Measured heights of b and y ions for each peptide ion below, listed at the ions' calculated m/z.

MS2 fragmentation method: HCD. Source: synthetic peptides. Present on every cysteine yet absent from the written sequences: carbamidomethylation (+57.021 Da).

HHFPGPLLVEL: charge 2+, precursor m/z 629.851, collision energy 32
132.102 17 y1
261.145 7 y2
275.125 15 b2
337.164 32 b6++
360.213 5 y3
393.706 100 b7++
422.194 25 b3
450.248 63 b8++
499.782 10 b9++
564.303 9 b10++
576.268 23 b5
786.405 65 b7
899.489 76 b8
998.557 29 b9
1127.600 6 b10

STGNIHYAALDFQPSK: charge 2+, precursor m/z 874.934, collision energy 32
147.113 20 y1
189.087 9 b2
234.145 23 y2
331.198 100 y3
360.151 16 b4
473.235 6 b5
606.325 9 y5
610.294 21 b6
638.820 7 y11++
773.358 16 b7
844.395 16 b8
915.432 19 b9
976.510 21 y9
1028.516 6 b10
1139.573 24 y10
1143.543 31 b11
1276.632 20 y11
1290.611 9 b12
1418.670 17 b13

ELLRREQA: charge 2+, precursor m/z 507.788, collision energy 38
218.114 9 y2
243.134 54 b2
334.714 40 b5++
386.725 14 y6++
399.235 82 b6++
443.267 100 y7++
463.264 93 b7++
503.257 40 y4
772.442 5 y6
797.463 18 b6

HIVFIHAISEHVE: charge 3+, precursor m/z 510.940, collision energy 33
148.060 46 y1
247.129 42 y2
251.150 85 b2
350.219 24 b3
374.219 100 b6++
384.188 28 y3
409.737 73 b7++
461.225 34 y8++
466.279 34 b8++
497.287 72 b4
509.795 21 b9++
513.230 6 y4
517.767 27 y9++
574.317 69 b10++
591.301 10 y10++
600.262 28 y5
610.371 83 b5
640.835 17 y11++
642.846 29 b11++
697.377 10 y12++
713.346 27 y6
747.430 7 b6
784.384 49 y7
818.467 10 b7
921.442 16 y8
931.551 7 b8
1034.526 9 y9
1147.626 13 b10

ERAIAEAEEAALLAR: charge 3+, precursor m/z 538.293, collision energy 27
175.119 14 y1
236.666 6 y4++
246.156 46 y2
271.158 2 b5++
272.184 5 y5++
286.151 2 b2
307.703 5 y6++
335.680 8 b6++
359.240 87 y3
371.198 19 b7++
372.224 2 y7++
435.719 26 b8++
436.745 2 y8++
470.272 14 b4
472.324 84 y4
500.241 47 b9++
535.759 26 b10++
541.309 20 b5
543.361 100 y5
571.278 9 b11++
614.398 65 y6
627.820 2 b12++
670.352 42 b6
741.389 40 b7
743.441 36 y7
870.432 33 b8
872.484 9 y8
943.521 3 y9
999.474 14 b9
1070.511 4 b10
1141.548 8 b11
1254.632 1 b12

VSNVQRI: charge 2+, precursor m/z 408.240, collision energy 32
132.102 2 y1
187.108 12 b2
288.203 7 y2
301.151 8 b3
416.262 25 y3
515.330 20 y4
629.373 57 y5
716.405 100 y6

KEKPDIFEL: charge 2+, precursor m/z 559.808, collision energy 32
132.102 88 y1
258.145 32 b2
261.145 23 y2
299.663 9 b5++
356.205 9 b6++
386.240 41 b3
408.213 16 y3
429.740 21 b7++
494.261 46 b8++
598.320 41 b5
711.404 77 b6
733.377 20 y6
858.472 100 b7
861.472 18 y7
987.515 50 b8
990.514 16 y8

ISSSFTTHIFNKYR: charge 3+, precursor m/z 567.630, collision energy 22
175.119 1 y1
201.123 31 b2
539.793 1 y8++
561.285 4 b10++
590.317 9 y9++
663.851 10 y10++
707.367 14 y11++
727.389 3 y5
750.883 100 y12++
794.399 93 y13++

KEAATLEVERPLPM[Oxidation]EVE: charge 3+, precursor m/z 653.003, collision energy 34
148.060 54 y1
247.129 21 y2
258.145 8 b2
329.182 7 b3
400.219 7 b4
486.256 2 b9++
501.267 10 b5
564.306 17 b10++
612.833 9 b11++
614.351 12 b6
620.260 8 y5
669.375 100 b12++
717.901 5 b13++
743.393 11 b7
791.419 25 b14++
855.940 27 b15++
905.474 3 b16++
971.504 2 b9
1127.605 3 b10
1337.742 3 b12

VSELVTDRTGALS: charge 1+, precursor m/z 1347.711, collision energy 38
187.108 12 b2
316.150 68 b3
429.234 71 b4
604.341 100 y6
719.368 13 y7
900.479 13 b8
1032.568 22 y10
1129.585 12 b11
1242.669 18 b12

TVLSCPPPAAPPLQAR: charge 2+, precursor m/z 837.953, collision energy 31
175.119 1 y1
201.123 22 b2
246.156 1 y2
314.207 11 b3
374.215 2 y3
401.239 5 b4
460.769 10 y9++
509.296 54 y10++
557.822 83 y11++
561.270 2 b5
584.352 2 y5
637.837 3 y12++
681.404 42 y6
752.441 9 y7
823.478 4 y8
920.531 28 y9
994.503 2 b10
1017.584 40 y10
1114.637 100 y11
1274.667 8 y12
1361.699 7 y13
1474.783 1 y14